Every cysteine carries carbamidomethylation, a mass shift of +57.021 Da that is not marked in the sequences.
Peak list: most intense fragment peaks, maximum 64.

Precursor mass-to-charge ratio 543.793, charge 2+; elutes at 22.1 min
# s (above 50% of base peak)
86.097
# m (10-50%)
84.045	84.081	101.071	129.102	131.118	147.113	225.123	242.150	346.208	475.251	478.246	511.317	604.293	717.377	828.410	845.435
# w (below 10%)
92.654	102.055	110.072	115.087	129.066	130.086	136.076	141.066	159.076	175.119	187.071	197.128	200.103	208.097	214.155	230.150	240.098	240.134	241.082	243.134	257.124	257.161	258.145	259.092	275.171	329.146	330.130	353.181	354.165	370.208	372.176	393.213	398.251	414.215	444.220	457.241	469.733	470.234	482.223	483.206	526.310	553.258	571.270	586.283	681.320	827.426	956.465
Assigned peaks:
m/z 147.113: y1
m/z 275.171: y2
m/z 346.208: y3
m/z 475.251: y4
m/z 604.293: y5
m/z 717.377: y6
m/z 845.435: y7
m/z 242.150: b2
m/z 370.208: b3
m/z 129.102: y1-H2O
m/z 130.086: y1-NH3
m/z 257.161: y2-H2O
m/z 258.145: y2-NH3
m/z 457.241: y4-H2O
m/z 586.283: y5-H2O
m/z 827.426: y7-H2O
m/z 828.410: y7-NH3
m/z 414.215: y7-H2O++
m/z 956.465: y8-NH3
m/z 478.246: y8-H2O++
m/z 225.123: b2-NH3
m/z 353.181: b3-NH3
m/z 214.155: a2
m/z 200.103: internal AQ
m/z 241.082: internal EE-H2O
m/z 243.134: internal LE
m/z 257.124: internal QQ
m/z 259.092: internal EE
m/z 329.146: internal EAQ
m/z 330.130: internal EEA
m/z 354.165: internal LEE-H2O
m/z 372.176: internal LEE
m/z 84.045: Imm-E-H2O
m/z 84.081: Imm-K-NH3
m/z 86.097: Imm-L/I
m/z 101.071: Imm-Q
m/z 102.055: Imm-E
Shortlist:
  LQQLEEAQK, firm
Modifications: none
Chemical formula: C46H79N13O17
Monoisotopic mass: 1085.5717 Da
Share of listed intensity explained: 73%
Backbone bonds with an ion: 7 of 8
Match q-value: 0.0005
Source protein: Plectin b (LOC115567390, A0A671WSJ2)
Protein's organism: Sparus aurata

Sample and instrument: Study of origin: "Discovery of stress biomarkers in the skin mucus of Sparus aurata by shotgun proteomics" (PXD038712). Organism(s): Sparus aurata. Conditions of this sample: material: skin mucus; treatment: hypoxia. Proteins were cut into peptides with trypsin. Data were collected on Q Exactive.